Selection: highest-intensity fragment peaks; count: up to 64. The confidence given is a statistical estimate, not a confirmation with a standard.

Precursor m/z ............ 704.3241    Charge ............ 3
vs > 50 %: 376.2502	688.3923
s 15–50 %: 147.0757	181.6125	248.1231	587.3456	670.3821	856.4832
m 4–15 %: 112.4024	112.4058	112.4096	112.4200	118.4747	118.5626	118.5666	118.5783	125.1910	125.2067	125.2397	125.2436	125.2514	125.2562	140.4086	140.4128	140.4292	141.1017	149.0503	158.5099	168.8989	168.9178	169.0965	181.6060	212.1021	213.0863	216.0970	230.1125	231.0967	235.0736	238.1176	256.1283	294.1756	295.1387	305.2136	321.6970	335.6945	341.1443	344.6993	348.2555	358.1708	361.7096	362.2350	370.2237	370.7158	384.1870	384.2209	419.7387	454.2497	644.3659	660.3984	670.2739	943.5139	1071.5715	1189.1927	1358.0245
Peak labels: 147.0757: y1, 248.1231: y2, 376.2502: b1, 587.3456: b3, 688.3923: b4, 856.4832: b6, 943.5139: b7, 1071.5715: b9, 230.1125: y2-H2O, 231.0967: y2-NH3, 358.1708: y3-H2O, 670.3821: b4-H2O, 348.2555: a1, 660.3984: a4, 141.1017: internal-PA-CO, 169.0965: internal-PA, 212.1021: internal-PN, 216.0970: internal-NT, 235.0736: internal-SM[Oxidation], 238.1176: internal-PAS-H2O, 256.1283: internal-PAS, 384.1870: internal-NTPA, 305.2136: whole tag
Match: [TMTpro]-APNTPASGANGDGSM[Oxidation]SQTQ
Certainty: 90%
Mass error: -2.5 ppm | Bonds covered: 8 of 18 | Source protein: Protease 1 (P15636) | Position in protein: 287-305 | Taxon: Achromobacter lyticus | Termini: one end was not made by the enzyme | Residues whose order the peaks leave open: P2-N3, P5-A6, G8-A9, N10-Q17

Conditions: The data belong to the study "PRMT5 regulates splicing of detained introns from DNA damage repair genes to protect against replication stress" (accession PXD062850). Species: Homo sapiens. Sample conditions: material: Merkel cell carcinoma cells. The sample was digested using trypsin. Spectra were acquired by HCD fragmentation; the instrument was Orbitrap Eclipse.